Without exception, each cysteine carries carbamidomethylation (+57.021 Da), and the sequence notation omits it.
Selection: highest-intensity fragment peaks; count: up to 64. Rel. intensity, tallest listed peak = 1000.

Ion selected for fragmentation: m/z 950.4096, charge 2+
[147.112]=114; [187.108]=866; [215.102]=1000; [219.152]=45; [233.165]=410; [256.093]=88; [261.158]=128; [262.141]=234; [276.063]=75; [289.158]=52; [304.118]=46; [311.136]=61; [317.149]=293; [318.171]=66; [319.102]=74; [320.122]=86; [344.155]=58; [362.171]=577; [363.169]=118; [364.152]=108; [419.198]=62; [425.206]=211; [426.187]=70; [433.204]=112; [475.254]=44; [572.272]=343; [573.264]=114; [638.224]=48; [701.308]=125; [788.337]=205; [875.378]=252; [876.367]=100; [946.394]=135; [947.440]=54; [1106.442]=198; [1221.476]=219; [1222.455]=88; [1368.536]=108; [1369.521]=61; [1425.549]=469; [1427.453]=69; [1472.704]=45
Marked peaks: y1 = 147.112; y2 = 262.141; y3 = 425.206; y4 = 572.272; y5 = 701.308; y6 = 788.337; y7 = 875.378; y9 = 1106.442; y10 = 1221.476; y11 = 1368.536; y12 = 1425.549; b2 = 215.102; b3 = 362.171; b4 = 475.254; b3-H2O = 344.155; a2 = 187.108; internal-FL-CO = 233.165; internal-FL = 261.158; internal-DC = 276.063; internal-GFD = 320.122; internal-SEF = 364.152
Proposed peptide: DVFLGFDCASSEFYDK [50%] or DVFIGFDCASSEFYDK [50%]
The sequence fits with Ile and with Leu.
Neutral mass: 1898.805 Da

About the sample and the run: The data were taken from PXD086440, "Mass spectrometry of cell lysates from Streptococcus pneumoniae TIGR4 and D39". Species listed for the study: Streptococcus pneumoniae TIGR4 and Streptococcus pneumoniae D39. Experimental condition: strain: TIGR4; genotype: wild type; material: cell lysate; extract: size-exclusion fractions 4-5, >10 kDa, SDS-PAGE band. Digestion protease: trypsin. Spectra were acquired on Q Exactive HF.